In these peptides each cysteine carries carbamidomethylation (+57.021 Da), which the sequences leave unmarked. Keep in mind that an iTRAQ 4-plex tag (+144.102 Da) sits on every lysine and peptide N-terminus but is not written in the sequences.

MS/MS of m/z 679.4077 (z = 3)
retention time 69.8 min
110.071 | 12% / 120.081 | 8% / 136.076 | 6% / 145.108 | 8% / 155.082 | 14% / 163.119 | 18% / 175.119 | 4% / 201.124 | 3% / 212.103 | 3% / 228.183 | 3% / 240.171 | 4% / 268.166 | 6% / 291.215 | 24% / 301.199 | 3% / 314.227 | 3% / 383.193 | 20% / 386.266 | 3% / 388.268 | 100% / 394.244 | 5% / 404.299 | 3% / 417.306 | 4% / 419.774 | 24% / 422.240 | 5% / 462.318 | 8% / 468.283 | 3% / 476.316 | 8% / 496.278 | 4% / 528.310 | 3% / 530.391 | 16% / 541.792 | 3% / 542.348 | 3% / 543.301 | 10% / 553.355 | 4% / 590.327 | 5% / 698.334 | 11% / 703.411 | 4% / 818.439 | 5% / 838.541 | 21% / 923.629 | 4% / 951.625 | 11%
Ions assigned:
291.22 y1 +K
388.27 y2 +P
590.33 y4 +SD
703.41 y5 +L
818.44 y6 +D
543.30 y9++ +PGI
417.31 b1 +K
530.39 b2 +L
314.23 b3++ +P
838.54 b6 +PGG
419.77 b6++
951.63 b7 +I
476.32 b7++
553.36 b9++ +PG
923.63 a7
155.08 internal PG
201.12 internal LS
212.10 internal PGG
268.17 internal GIP
383.19 internal PGID
422.24 internal PPGGI
496.28 internal PGIDL
145.11 whole tag
Call: KLPPGGIPGIDLSDPK - 85%; else KLPPGGLPGIDLSDPK - 15%
These differ only by I and L, which have the same mass.
Mods: only the fixed ones; Molecular formula: C85[13C]9H158N21[15N]3O25; Intensity explained: 75%; Cleavages seen: 11 of 15; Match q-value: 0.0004; Measured neutral mass: 2035.201 Da; Order not fixed by the main ion series: P4-G6, P8-G9, S13-D14

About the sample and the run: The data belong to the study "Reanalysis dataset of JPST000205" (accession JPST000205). Origin (species): Homo sapiens. Digestion protease: trypsin. The mass spectrometer used for acquisition was LTQ Orbitrap Velos.